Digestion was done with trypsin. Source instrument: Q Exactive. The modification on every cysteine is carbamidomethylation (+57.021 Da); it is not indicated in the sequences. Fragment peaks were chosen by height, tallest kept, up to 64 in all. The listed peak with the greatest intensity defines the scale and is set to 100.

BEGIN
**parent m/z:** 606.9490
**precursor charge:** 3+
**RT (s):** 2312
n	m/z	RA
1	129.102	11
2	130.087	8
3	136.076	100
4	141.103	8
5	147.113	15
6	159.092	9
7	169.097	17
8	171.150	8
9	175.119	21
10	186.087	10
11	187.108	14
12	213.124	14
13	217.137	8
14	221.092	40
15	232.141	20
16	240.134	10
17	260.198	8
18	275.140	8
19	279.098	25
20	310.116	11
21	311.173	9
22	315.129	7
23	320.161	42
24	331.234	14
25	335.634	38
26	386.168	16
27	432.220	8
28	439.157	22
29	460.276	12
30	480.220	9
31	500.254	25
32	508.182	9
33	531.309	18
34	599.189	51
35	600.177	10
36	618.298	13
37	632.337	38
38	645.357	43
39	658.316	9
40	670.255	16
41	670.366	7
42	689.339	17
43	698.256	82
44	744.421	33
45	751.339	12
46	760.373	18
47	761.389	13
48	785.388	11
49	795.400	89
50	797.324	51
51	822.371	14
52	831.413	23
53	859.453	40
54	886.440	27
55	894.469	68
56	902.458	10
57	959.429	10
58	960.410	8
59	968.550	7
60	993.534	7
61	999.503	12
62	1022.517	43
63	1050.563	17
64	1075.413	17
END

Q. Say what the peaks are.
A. {"y1": 147.113, "y2": 260.198, "y3": 331.234, "y4": 460.276, "y5": 531.309, "y6": 645.357, "y7": 744.421, "y8": 859.453, "y9": 1022.517, "b3": 310.116, "b4": 439.157, "b5": 599.189, "b6": 698.256, "b7": 797.324, "b9": 1075.413, "y1-H2O": 129.102, "y1-NH3": 130.087, "int(NA)": 186.087, "int(YD)": 279.098, "int(NAE)": 315.129, "int(NAEA)": 386.168, "immonium Y": 136.076}

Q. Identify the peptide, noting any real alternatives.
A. DGHECVVYDVNAEAIK
ID confidence: 99%
Probable second peptide in the scan: YGVVYTELNR, 2+, precursor 607.31. Ions: y1 175.119, b2 221.092, b3 320.161, y5 632.337, y6 795.400, y7 894.469, y8 993.534, y9 1050.563